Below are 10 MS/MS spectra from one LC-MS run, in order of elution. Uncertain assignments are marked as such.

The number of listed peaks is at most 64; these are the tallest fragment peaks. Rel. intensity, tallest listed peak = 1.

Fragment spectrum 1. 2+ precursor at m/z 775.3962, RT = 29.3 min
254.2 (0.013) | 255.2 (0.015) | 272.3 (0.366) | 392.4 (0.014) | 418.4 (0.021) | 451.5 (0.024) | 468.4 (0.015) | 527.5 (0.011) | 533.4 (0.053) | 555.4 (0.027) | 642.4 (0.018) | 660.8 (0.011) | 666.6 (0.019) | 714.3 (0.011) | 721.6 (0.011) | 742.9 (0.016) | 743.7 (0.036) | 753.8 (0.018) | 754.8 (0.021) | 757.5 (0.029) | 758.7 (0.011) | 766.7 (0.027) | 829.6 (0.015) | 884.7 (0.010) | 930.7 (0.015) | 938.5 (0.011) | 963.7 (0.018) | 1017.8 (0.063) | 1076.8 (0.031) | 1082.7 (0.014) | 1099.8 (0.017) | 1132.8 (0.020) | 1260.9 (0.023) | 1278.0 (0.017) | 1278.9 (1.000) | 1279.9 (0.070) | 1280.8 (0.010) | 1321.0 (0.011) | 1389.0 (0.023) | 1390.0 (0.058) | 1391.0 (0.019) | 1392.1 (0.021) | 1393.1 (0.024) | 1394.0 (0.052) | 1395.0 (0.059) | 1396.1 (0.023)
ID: (tmtpro)-YSGSTYLSDPR
Estimated probability: 0.98
Modified residues: a TMTpro tag on the N-terminus
Intensity explained: 64%
Protein match: PMS1 protein homolog 1 (PMS1, P54277)
Protein positions: 802-812
Taxon: Homo sapiens
Order taken from the database: Y1-S2, G3-L7, S8-D9, P10-R11
Annotation:
y2	272.3
b2	555.4
b7	1076.8
b9	1278.9
b9-H2O	1260.9
parent-H2O++	766.7
b9 iso1	1279.9

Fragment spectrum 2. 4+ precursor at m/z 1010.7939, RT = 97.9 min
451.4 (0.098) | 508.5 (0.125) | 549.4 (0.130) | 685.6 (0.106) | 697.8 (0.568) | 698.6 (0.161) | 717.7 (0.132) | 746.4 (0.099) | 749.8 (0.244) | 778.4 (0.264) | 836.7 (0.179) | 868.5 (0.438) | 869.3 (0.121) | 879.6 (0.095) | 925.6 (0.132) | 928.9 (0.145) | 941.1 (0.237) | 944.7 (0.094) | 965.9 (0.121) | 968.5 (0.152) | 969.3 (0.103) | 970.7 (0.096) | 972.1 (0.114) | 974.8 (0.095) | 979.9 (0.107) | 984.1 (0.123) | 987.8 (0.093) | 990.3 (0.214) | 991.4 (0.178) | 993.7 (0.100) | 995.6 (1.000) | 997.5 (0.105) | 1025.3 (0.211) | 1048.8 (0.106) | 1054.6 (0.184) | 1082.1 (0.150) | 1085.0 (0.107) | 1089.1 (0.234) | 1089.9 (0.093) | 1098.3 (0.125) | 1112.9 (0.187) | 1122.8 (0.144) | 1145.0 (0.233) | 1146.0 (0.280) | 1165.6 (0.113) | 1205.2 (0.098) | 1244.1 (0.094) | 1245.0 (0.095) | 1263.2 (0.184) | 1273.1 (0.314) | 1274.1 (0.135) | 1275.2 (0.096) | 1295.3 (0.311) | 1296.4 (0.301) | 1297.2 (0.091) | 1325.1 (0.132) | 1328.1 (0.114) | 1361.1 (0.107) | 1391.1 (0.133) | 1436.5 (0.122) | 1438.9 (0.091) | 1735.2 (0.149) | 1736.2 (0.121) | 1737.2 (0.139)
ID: (tmtpro)-M(ox)K(tmtpro)EEQVQGPVELLSIPEDAPEK(tmtpro)DWTSR
Estimated probability: 0.90
Modified residues: a TMTpro tag on the N-terminus, oxidation on M1, a TMTpro tag on K2 and a TMTpro tag on K22
Intensity explained: 21%
Protein match: ESF1 homolog (ESF1, Q9H501)
Protein positions: 394-420
Taxon: Homo sapiens
Order taken from the database: M1-V6, Q7-G8, P9-V10, E11-L13, S14-D18, A19-D23, W24-R27
Annotation:
y4	549.4
y9++	697.8
y14++	968.5
y17++	1146.0
y19++	1244.1
b6++	685.6
b3-H2O	995.6

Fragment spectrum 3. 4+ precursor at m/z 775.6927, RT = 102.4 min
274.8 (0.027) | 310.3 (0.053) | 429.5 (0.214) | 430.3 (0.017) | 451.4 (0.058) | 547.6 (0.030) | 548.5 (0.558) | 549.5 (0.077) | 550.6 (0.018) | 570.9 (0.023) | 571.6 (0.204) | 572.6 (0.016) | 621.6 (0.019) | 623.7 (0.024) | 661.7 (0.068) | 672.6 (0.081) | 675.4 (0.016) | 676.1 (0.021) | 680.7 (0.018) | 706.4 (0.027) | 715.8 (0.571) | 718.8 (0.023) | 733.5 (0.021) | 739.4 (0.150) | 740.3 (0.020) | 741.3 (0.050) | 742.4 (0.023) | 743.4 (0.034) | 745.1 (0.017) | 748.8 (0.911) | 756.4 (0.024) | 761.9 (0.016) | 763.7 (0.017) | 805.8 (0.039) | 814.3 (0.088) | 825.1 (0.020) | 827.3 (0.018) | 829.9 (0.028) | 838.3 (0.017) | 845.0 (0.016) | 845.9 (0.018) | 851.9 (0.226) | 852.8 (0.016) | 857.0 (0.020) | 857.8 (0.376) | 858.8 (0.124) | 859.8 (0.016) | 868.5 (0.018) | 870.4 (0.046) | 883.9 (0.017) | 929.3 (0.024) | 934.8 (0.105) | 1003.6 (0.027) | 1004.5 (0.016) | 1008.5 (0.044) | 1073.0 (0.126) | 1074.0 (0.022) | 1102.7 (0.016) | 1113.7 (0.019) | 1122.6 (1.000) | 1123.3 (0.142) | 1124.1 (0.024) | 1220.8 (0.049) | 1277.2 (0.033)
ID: (tmtpro)-FVASK(tmtpro)PLEEEEM(ox)EVPVLPK(tmtpro)
Estimated probability: 0.99
Modified residues: a TMTpro tag on the N-terminus, a TMTpro tag on K5, oxidation on M12 and a TMTpro tag on K19
Intensity explained: 52%
Protein match: Nuclear pore complex protein Nup153 (NUP153, P49790)
Protein positions: 456-474
Taxon: Homo sapiens
Order taken from the database: F1-K5, P6-E8, P15-V16
Annotation:
y1	451.4
y2	548.5
y2++	274.8
y3	661.7
y5	857.8
y5++	429.5
b5++	571.6
b8++	741.3
b9++	805.8
b10++	870.4
b11++	934.8
b12++	1008.5
b13++	1073.0
b14++	1122.6
y9-H2O++	672.6
y2 iso1	549.5
y5 iso1	858.8

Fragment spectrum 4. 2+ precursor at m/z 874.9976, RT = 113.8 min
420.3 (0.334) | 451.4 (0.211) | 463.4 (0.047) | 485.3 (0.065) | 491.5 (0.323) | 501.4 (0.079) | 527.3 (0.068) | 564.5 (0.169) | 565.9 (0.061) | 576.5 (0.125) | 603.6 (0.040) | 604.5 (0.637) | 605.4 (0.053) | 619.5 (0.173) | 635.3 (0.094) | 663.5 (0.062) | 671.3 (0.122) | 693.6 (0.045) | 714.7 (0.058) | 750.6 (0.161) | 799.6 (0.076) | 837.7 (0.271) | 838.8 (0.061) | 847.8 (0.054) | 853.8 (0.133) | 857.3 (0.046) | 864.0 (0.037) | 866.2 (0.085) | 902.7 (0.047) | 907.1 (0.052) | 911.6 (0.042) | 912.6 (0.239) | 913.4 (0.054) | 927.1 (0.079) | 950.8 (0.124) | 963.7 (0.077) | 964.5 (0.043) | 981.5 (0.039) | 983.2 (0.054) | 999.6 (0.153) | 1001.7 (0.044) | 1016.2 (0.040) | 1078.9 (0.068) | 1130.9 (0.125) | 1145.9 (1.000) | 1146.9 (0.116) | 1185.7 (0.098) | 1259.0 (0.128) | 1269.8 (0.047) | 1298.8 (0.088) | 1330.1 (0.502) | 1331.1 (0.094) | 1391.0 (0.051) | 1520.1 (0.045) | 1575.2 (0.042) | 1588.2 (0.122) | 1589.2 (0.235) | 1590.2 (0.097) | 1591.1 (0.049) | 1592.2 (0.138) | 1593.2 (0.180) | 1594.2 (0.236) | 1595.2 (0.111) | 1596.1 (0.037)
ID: (tmtpro)-DALPSNVEFLLAR
Estimated probability: 0.99
Modified residues: a TMTpro tag on the N-terminus
Intensity explained: 49%
Protein match: F-box only protein 46 (FBXO46, Q6PJ61)
Protein positions: 317-329
Taxon: Homo sapiens
Order taken from the database: P4-N6, F9-L10, L11-A12
Annotation:
y5	619.5
y7	847.8
y10	1145.9
y11	1259.0
y12	1330.1
b1	420.3
b2	491.5
b3	604.5
b6	902.7
b7	1001.7
b8	1130.9
b10	1391.0
b12	1575.2
y10-H2O++	564.5
a2	463.4
a3	576.5
parent-H2O++	866.2
b3 iso1	605.4
y10 iso1	1146.9
y12 iso1	1331.1

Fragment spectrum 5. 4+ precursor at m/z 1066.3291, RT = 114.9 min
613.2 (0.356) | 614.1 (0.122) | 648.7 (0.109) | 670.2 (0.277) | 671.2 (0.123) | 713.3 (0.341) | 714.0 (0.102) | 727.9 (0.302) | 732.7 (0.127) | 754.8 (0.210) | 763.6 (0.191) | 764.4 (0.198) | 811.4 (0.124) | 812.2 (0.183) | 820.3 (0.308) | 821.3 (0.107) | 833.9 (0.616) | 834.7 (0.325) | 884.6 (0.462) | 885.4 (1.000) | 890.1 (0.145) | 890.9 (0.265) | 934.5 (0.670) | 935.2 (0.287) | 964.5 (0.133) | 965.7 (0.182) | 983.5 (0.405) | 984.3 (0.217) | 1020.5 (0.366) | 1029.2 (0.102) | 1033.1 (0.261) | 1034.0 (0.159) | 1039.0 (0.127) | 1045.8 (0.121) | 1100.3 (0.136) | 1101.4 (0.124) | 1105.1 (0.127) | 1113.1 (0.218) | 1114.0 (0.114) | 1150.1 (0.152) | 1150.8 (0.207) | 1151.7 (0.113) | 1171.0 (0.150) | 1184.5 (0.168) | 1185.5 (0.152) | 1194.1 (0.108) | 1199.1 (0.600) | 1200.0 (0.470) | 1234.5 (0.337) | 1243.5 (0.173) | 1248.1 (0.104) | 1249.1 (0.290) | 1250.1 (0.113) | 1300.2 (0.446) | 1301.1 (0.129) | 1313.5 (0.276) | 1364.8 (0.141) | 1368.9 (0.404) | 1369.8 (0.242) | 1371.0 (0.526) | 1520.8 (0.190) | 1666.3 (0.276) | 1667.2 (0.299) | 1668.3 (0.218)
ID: (tmtpro)-K(tmtpro)VC(cam)IDAETLEVGDC(cam)VSVIPDDSSK(tmtpro)PLYLAR
Estimated probability: 0.99
Modified residues: a TMTpro tag on the N-terminus, a TMTpro tag on K1, carbamidomethylation on C3, carbamidomethylation on C14 and a TMTpro tag on K24
Intensity explained: 30%
Protein match: DNA (cytosine-5)-methyltransferase 1 (DNMT1, P26358)
Protein positions: 749-778
Taxon: Homo sapiens
Order taken from the database: K1-D5, G12-D13, S16-V17, I18-R30
Annotation:
y13++	890.1
y15++	983.5
y16++	1033.1
y17++	1113.1
y19++	1199.1
y20++	1248.1
b5++	613.2
b6++	648.7
b7++	713.3
b8++	763.6
b9++	820.3
b10++	884.6
b11++	934.5
b13++	1020.5
b14++	1100.3
b15++	1150.1

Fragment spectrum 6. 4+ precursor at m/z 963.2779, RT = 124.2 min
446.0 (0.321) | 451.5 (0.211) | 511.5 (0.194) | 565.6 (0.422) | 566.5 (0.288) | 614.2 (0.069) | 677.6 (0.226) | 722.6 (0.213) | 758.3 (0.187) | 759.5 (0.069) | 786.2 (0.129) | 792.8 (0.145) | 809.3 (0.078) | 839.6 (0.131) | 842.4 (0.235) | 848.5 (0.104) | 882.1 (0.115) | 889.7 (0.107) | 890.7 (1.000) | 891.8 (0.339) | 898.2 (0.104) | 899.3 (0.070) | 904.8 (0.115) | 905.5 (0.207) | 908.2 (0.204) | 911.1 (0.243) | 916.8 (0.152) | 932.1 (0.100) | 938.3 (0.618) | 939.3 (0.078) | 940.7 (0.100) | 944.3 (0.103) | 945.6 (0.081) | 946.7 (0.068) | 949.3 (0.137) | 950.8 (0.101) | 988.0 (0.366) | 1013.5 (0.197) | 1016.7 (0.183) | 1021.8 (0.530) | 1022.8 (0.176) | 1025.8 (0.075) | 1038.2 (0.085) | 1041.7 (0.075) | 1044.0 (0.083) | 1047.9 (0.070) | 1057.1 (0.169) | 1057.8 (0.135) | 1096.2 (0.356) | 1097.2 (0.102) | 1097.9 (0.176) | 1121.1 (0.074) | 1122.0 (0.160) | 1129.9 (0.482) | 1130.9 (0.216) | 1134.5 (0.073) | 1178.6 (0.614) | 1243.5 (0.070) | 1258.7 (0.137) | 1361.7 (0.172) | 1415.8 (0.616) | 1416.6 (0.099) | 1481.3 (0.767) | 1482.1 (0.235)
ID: (tmtpro)-LQNVEQLPPDEIK(tmtpro)ELC(cam)QSVMPAGVDK(tmtpro)
Estimated probability: 0.99
Modified residues: a TMTpro tag on the N-terminus, a TMTpro tag on K13, carbamidomethylation on C16 and a TMTpro tag on K26
Intensity explained: 48%
Protein match: Nuclear pore complex protein Nup205 (NUP205, Q92621)
Protein positions: 1840-1865
Taxon: Homo sapiens
Order taken from the database: L1-V4, E5-Q6, P9-E14, C16-V19, P21-A22, G23-V24
Annotation:
y1	451.5
y2	566.5
y4	722.6
y6	890.7
y6++	446.0
y7	1021.8
y7++	511.5
y19+++	908.2
b4	759.5
b6	1016.7
b7	1129.9
b7++	565.6
b8++	614.2
b14++	1122.0
b15++	1178.6
b20++	1481.3
y6 iso1	891.8
y7 iso1	1022.8
b7 iso1	1130.9

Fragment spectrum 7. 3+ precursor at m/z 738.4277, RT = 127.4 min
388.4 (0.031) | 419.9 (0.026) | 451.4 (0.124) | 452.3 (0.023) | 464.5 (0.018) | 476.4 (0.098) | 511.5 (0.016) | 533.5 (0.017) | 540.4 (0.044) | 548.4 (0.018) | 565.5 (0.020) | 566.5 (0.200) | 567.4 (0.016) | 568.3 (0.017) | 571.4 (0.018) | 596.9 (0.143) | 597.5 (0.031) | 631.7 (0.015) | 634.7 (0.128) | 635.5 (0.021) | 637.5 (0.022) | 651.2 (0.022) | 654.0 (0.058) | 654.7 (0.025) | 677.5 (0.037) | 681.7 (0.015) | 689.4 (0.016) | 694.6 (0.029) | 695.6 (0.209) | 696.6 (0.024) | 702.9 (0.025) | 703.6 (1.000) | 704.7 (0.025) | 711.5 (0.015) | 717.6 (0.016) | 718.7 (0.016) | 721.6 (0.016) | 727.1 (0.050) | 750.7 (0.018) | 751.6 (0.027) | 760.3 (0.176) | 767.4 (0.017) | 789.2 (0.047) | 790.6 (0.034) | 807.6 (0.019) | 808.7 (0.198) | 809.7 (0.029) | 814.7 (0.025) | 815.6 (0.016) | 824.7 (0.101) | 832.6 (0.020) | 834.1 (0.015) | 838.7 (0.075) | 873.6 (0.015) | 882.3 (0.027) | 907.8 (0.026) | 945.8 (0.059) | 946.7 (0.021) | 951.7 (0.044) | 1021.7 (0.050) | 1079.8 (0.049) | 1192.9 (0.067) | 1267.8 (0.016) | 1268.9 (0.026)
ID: (tmtpro)-ALDYALQINVIEDK(tmtpro)
Estimated probability: 0.99
Modified residues: a TMTpro tag on the N-terminus and a TMTpro tag on K14
Intensity explained: 75%
Protein match: Arf-GAP with coiled-coil, ANK repeat and PH domain-containing protein 1 (ACAP1, Q15027)
Protein positions: 170-183
Taxon: Homo sapiens
Order taken from the database: A1-A5
Annotation:
y1	451.4
y2	566.5
y3	695.6
y4	808.7
y5	907.8
y6	1021.7
b5	838.7
b6	951.7
b6++	476.4
b7	1079.8
b7++	540.4
b8	1192.9
b8++	596.9
b9++	654.0
b10++	703.6
b11++	760.3
b12++	824.7
b13++	882.3
y3-H2O	677.5
y4-H2O	790.6
b10-H2O++	694.6
y1 iso1	452.3
y2 iso1	567.4
y3 iso1	696.6
y4 iso1	809.7

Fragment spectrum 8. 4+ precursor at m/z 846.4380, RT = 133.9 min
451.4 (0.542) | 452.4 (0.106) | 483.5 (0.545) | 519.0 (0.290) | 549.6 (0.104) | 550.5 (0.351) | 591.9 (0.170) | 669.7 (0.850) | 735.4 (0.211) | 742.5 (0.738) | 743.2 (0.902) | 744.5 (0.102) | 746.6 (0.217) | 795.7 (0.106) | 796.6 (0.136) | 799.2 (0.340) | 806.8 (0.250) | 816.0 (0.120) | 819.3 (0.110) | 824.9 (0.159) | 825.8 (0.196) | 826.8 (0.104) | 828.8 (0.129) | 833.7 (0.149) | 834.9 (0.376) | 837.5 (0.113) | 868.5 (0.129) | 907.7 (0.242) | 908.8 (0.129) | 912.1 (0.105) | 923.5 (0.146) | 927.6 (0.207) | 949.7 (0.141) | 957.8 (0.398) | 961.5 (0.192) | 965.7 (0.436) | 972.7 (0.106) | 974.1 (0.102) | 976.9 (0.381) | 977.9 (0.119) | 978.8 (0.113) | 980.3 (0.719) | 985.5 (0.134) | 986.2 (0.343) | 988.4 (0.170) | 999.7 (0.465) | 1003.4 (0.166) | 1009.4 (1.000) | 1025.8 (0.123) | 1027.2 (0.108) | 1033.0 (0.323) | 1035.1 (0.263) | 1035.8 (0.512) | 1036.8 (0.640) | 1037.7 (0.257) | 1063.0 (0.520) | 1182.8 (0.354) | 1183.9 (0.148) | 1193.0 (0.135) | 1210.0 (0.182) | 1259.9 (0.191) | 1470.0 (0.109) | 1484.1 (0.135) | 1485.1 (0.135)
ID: (tmtpro)-EYWSEPYPLPPPTSVLQEPPVQSPGAGR
Estimated probability: 0.60
Annotation:
y9	868.5
y10	965.7
y10++	483.5
y19++	957.8
y21++	1063.0
y23++	1193.0
b5	999.7
b18++	1210.0

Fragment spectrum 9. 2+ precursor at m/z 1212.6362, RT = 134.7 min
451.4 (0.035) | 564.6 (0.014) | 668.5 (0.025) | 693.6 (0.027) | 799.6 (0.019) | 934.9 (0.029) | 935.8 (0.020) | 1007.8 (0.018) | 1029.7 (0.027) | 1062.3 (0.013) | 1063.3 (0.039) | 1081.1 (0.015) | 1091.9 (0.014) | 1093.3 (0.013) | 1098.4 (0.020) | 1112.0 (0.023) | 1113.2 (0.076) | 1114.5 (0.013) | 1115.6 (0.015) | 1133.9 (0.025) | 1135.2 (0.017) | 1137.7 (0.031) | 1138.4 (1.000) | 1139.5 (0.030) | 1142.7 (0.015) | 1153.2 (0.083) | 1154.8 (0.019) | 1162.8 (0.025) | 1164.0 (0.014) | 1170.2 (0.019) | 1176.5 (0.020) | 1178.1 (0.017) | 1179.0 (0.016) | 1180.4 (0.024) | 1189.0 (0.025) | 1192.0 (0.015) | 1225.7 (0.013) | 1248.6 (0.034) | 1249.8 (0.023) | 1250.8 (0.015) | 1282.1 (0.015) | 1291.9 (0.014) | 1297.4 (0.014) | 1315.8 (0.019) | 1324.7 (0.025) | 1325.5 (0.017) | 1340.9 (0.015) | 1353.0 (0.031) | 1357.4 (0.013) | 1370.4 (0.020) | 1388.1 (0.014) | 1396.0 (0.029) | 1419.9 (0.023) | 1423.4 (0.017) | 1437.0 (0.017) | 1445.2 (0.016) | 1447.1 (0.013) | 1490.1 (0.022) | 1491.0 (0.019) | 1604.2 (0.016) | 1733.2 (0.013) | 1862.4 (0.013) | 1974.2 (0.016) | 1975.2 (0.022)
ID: (tmtpro)-SFEMTEFNQALEEIK(tmtpro)
Estimated probability: 0.90
Modified residues: a TMTpro tag on the N-terminus and a TMTpro tag on K15
Intensity explained: 7%
Protein match: Serine/threonine-protein kinase RIO2 (RIOK2, Q9BVS4)
Protein positions: 390-404
Taxon: Homo sapiens
Order taken from the database: S1-E3, M4-E6, N8-E12, E13-I14
Annotation:
y1	451.4
y3	693.6
y9	1396.0
b3	668.5
b6	1029.7
b7	1176.5

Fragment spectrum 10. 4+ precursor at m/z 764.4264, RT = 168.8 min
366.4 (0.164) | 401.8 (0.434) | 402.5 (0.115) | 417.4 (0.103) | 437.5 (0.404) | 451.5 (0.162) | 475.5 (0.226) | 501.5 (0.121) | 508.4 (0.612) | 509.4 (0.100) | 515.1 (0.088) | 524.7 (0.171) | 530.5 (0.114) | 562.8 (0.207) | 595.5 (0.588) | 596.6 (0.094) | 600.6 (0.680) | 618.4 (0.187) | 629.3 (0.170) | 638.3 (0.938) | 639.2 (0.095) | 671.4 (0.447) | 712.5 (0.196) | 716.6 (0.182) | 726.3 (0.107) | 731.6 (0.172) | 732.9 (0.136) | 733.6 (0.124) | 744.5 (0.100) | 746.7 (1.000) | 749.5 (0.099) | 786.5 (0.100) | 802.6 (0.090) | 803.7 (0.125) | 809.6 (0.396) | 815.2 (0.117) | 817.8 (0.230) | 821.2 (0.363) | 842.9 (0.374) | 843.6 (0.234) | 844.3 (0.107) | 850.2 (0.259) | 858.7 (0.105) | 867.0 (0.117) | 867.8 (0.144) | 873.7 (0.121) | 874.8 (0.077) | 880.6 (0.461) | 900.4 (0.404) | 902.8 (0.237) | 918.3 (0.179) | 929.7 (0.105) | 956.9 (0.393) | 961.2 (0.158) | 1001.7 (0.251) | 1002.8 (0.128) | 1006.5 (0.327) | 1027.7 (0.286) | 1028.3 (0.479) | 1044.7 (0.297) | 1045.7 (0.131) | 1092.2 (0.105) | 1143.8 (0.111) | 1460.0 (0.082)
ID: (tmtpro)-VTELEDK(tmtpro)FDLLVDANDVILER
Estimated probability: 0.95
Modified residues: a TMTpro tag on the N-terminus and a TMTpro tag on K7
Intensity explained: 15%
Protein match: Exosome complex component 10 (EXOSC10, Q01780)
Protein positions: 103-123
Taxon: Homo sapiens
Order taken from the database: V1-K7, F8-L10, A14-N15, D16-V17, L19-R21
Annotation:
y3	417.4
y4	530.5
y6	744.5
y8	929.7
y9	1044.7
b7++	712.5
b10++	900.4
b11++	956.9
b12++	1006.5
y5 or y11++	629.3
y9 iso1	1045.7

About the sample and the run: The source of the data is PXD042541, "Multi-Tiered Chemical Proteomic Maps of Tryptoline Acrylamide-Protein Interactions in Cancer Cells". The material is from Homo sapiens. The study maps protein targets of stereochemically defined, alkyne-tagged tryptoline acrylamide electrophiles (stereoprobes) in human cancer cells. It combines protein-directed and cysteine-directed activity-based protein profiling of compound-treated cells. Each run appears to combine several compound treatments in one multiplexed sample. Sample details: strain: Ramos; material: cells. Proteins were digested with trypsin. Precursors were fragmented using CID. Low-resolution MS/MS; allow 0.5 m/z on fragment masses.